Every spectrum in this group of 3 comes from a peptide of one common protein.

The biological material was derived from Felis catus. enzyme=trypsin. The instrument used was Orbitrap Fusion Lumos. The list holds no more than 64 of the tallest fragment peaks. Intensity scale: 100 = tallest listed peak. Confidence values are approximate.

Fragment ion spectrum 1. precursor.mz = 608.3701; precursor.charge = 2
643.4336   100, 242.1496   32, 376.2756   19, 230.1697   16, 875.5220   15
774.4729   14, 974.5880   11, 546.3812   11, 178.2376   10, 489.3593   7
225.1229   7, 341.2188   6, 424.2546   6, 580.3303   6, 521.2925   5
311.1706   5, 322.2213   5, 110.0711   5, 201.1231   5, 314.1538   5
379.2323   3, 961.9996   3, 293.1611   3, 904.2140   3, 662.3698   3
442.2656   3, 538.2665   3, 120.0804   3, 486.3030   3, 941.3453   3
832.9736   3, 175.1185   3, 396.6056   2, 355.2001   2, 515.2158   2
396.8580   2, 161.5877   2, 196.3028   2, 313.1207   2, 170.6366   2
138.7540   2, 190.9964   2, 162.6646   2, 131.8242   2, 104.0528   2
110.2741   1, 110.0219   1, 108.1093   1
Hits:
1. LQVTMPGIK(tmt)	near certain, 99%
Interpreted peaks:
- y4, 643.4336
- b2, 242.1496
- y1, 376.2756
- whole tag, 230.1697
- y6, 875.5220
- y5, 774.4729
- y7, 974.5880
- y3, 546.3812
- y2, 489.3593
- b2-NH3, 225.1229
- b3, 341.2188
- b4-H2O, 424.2546
- y4++, 322.2213
- VT internal, 201.1231
- b4, 442.2656
- Imm-M, 104.0528

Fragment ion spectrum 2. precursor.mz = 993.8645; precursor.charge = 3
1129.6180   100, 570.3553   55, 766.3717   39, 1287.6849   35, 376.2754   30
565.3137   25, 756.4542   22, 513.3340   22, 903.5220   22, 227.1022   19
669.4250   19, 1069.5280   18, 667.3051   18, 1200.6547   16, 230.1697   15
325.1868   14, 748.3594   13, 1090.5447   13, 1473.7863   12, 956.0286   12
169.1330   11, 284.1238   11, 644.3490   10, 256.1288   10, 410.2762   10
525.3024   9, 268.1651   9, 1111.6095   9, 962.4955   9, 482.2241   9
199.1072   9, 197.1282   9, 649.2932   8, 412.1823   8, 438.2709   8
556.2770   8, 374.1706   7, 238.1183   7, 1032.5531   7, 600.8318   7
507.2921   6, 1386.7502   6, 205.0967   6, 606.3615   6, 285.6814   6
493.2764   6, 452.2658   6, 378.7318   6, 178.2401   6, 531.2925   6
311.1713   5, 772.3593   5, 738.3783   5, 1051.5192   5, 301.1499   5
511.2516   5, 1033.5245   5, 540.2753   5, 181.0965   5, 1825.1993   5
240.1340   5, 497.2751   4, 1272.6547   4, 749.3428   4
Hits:
1. FGVPTGPEGQVPVAGLSVSAPEFSVGHK(tmt)	near certain, 99%
Interpreted peaks:
- y8, 1129.6180
- y3, 570.3553
- y10, 1287.6849
- y1, 376.2754
- y8++, 565.3137
- y5, 756.4542
- y2, 513.3340
- y6, 903.5220
- PE internal, 227.1022
- y4, 669.4250
- b11, 1069.5280
- y9, 1200.6547
- whole tag, 230.1697
- QVP internal, 325.1868
- y12, 1473.7863
- y17++, 956.0286
- VP-CO internal, 169.1330
- GPE internal, 284.1238
- y10++, 644.3490
- PTG internal, 256.1288
- PVAGLS internal, 525.3024
- PVA internal, 268.1651
- y8-H2O, 1111.6095
- PTGPE internal, 482.2241
- PT internal, 199.1072
- VP internal, 197.1282
- PEGQ internal, 412.1823
- PVAGL internal, 438.2709
- PEF internal, 374.1706
- PTG-H2O internal, 238.1183
- y9++, 600.8318
- y11, 1386.7502
- b2, 205.0967
- y3++, 285.6814
- y6++, 452.2658
- y5++, 378.7318
- b11-H2O, 1051.5192
- PEGQV internal, 511.2516
- PT-H2O internal, 181.0965

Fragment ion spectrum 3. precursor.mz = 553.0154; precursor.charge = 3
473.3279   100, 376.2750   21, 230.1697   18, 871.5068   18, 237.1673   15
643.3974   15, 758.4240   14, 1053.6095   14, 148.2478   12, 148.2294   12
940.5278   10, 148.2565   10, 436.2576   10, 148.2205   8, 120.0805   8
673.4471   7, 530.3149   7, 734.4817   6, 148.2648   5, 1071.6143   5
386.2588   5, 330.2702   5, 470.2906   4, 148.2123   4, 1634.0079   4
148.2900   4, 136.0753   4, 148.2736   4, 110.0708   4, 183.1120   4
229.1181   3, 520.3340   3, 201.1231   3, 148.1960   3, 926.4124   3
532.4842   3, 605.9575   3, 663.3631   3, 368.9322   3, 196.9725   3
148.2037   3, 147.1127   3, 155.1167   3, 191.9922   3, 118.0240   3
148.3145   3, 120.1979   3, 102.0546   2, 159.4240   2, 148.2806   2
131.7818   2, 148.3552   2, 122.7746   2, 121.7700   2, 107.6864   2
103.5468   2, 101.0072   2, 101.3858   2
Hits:
1. IK(tmt)GDLDISIPK(tmt)	near certain, 98%
Interpreted peaks:
- y2, 473.3279
- y1, 376.2750
- whole tag, 230.1697
- b6, 871.5068
- y2++, 237.1673
- b4, 643.3974
- b8-H2O, 1053.6095
- b6++, 436.2576
- y4, 673.4471
- K(tmt)GD internal, 530.3149
- b8, 1071.6143
- IS-H2O internal, 183.1120
- DL internal, 229.1181
- IS internal, 201.1231

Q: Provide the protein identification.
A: AHNAK nucleoprotein (AHNAK, A0ABI8ARF9).